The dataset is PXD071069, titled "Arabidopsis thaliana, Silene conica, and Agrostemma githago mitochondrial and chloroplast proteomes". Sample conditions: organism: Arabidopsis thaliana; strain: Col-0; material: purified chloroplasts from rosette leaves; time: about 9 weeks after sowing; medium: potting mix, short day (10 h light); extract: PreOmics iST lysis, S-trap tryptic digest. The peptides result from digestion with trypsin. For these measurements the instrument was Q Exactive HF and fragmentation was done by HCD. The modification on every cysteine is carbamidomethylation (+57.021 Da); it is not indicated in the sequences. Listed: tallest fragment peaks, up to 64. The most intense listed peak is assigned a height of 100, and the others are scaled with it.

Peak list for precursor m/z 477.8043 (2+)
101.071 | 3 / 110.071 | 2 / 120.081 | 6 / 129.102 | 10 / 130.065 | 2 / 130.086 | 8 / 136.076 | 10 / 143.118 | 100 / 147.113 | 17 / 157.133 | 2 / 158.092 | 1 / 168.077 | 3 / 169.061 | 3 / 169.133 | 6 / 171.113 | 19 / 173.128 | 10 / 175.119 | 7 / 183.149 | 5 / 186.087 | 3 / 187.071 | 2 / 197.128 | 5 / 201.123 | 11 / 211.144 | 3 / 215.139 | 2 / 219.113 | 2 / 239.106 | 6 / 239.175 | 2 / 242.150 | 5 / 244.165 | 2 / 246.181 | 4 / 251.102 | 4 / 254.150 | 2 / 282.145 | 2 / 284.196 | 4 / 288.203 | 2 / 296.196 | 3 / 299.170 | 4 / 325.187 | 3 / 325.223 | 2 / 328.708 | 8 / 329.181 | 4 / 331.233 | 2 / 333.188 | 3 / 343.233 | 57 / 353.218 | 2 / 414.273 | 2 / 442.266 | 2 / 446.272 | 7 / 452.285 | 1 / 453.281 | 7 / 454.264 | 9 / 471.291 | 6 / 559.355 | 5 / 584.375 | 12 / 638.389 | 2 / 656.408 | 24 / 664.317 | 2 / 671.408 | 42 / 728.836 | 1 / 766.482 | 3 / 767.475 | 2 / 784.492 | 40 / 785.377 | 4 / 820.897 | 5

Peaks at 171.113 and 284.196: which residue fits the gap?
Observed difference: 113.083. Matching residue: leucine or isoleucine (L/I). Residue mass: 113.084.

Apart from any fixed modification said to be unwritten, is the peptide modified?
No, nothing to report.

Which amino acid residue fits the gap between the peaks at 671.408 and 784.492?
The observed gap, 113.084, agrees with the residue mass of leucine or isoleucine (L/I), 113.084.

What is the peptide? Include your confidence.
GILSIQPVK (firm, 99%)

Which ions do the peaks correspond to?
a2 at 143.118; y3 at 343.233; y6 at 671.408; y7 at 784.492; b2 at 171.113; y1 at 147.113; y5 at 584.375; internal-LS at 201.123; y1-18 at 129.102; internal-LS-28 at 173.128; y4-17 at 454.264; y1-17 at 130.086; y4-18 at 453.281; internal-PV-28 at 169.133; y4 at 471.291; internal-PV at 197.128; internal-IQ at 242.150; b3 at 284.196; internal-SIQ at 329.181; y2 at 246.181; immonium Q at 101.071; y7-18 at 766.482; internal-QPV at 325.187; b4-18 at 353.218; y3-18 at 325.223; internal-LSIQ at 442.266

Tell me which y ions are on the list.
y1, y2, y3, y4, y5, y6 and y7.

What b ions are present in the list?
b2 and b3.